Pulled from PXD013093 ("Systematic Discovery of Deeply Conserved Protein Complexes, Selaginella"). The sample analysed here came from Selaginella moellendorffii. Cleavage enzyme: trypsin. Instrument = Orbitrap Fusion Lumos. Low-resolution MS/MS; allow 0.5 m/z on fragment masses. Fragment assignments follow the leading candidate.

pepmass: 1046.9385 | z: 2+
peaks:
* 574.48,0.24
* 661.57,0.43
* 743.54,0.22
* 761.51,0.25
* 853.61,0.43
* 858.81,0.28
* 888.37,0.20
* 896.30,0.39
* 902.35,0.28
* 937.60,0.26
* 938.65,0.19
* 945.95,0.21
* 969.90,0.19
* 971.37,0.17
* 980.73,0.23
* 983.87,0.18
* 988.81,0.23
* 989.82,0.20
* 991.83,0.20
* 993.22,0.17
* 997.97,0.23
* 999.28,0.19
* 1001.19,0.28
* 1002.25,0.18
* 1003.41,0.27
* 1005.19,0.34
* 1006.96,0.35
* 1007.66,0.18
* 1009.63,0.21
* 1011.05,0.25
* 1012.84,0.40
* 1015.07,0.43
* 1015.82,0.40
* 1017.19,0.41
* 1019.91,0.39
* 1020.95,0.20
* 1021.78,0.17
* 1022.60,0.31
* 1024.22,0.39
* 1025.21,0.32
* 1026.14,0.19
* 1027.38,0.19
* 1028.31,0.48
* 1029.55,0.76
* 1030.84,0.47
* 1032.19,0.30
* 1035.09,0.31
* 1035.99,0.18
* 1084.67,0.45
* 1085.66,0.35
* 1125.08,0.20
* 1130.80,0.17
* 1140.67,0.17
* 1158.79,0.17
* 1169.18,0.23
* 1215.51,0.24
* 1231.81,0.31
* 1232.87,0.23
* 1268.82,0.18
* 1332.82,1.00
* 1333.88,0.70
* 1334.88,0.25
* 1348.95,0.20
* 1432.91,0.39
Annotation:
574.48: y5
661.57: y6
743.54: b8-H2O
761.51: b8
937.60: y8
938.65: y8 13C
1009.63: b10
1084.67: y9
1085.66: y9 13C
1231.81: y10
1232.87: y10 13C
1332.82: y11
1333.88: y11 13C
1432.91: b13
Possible peptides: {"ADDGSDTVTFM[Oxidation]FESPSQDK": "90%"}
PTMs: oxidation on M11 | Molecular formula: C87H129N21O37S | Intensity explained: 28% | Cleavages seen: 6 of 18